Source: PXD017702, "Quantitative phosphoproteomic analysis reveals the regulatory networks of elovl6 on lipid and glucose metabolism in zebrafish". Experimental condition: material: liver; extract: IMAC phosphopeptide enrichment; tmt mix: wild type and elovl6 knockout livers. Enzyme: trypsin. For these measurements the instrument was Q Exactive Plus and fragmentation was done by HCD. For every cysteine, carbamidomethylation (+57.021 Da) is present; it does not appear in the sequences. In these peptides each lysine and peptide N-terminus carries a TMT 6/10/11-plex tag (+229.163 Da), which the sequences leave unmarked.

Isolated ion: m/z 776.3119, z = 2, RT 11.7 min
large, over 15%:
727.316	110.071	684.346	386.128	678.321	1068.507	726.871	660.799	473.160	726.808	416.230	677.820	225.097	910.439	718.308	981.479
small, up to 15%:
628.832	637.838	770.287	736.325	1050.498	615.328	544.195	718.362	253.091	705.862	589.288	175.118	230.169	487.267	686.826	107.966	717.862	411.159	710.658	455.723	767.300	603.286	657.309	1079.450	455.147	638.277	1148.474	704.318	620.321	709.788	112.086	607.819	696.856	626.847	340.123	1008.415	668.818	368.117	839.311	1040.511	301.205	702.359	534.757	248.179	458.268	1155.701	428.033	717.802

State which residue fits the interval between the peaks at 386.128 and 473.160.
A residue mass of 87.032, that of serine (S), matches the observed gap of 87.032.

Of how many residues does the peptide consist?
12 residues long.

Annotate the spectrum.
y3 at 386.128, y4 at 473.160, y5 at 544.195, y7 at 770.287, b1 at 301.205, b2 at 416.230, b3 at 487.267, b4 at 615.328, b7 at 1008.415, b8 at 1079.450, b11²⁺ at 709.788, y3-H2O at 368.117, y4-H2O at 455.147, y8-H3PO4 at 839.311, b5-H3PO4 at 684.346, b7-H3PO4 at 910.439, b8-H3PO4 at 981.479, b9-H3PO4 at 1068.507, b9-H2O at 1148.474, b10-H3PO4²⁺ at 603.286, b11-H3PO4²⁺ at 660.799, p-H3PO4²⁺ at 727.316, p-H2O²⁺ at 767.300, int(SH) at 225.097, int(HD) at 253.091, int(SHD) at 340.123, int(ASHD) at 411.159, imm H at 110.071, cleaved tag at 230.169

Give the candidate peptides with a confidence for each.
ADAQS(ph)PEASHDD
Probability: 0.99

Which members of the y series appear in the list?
y3, y4, y5 and y7.

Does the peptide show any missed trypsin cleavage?
None.